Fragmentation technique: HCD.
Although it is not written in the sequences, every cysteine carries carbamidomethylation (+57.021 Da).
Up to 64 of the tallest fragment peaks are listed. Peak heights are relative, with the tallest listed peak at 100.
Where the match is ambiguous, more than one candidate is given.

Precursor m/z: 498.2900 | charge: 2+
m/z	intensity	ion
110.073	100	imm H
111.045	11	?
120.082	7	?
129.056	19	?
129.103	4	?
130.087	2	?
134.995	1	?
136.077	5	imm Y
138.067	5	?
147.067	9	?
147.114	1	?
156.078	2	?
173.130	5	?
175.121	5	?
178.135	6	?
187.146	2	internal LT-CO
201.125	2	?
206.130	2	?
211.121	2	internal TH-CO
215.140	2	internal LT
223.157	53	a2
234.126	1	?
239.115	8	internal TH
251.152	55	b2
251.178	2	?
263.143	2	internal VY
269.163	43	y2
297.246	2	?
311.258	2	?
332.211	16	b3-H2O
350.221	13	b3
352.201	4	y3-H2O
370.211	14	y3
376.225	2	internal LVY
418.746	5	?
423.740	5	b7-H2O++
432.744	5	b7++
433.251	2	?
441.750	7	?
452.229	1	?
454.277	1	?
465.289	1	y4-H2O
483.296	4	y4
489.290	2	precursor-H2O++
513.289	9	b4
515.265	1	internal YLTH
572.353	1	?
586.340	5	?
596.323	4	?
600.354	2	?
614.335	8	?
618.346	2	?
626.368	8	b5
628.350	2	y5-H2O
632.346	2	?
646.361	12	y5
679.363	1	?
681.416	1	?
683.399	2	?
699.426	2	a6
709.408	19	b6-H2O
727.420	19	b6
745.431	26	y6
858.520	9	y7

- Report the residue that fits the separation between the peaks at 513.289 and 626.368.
  Between the peaks lies a gap of 113.079, matching leucine or isoleucine (L/I), for which the residue mass is 113.084.

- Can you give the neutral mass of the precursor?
  With 1.00728 as the proton mass, (m/z − 1.00728) × 2 = 994.565 Da.

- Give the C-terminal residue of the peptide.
  Leucine or isoleucine (L/I).

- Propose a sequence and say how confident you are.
  HLVYLTHL, 99%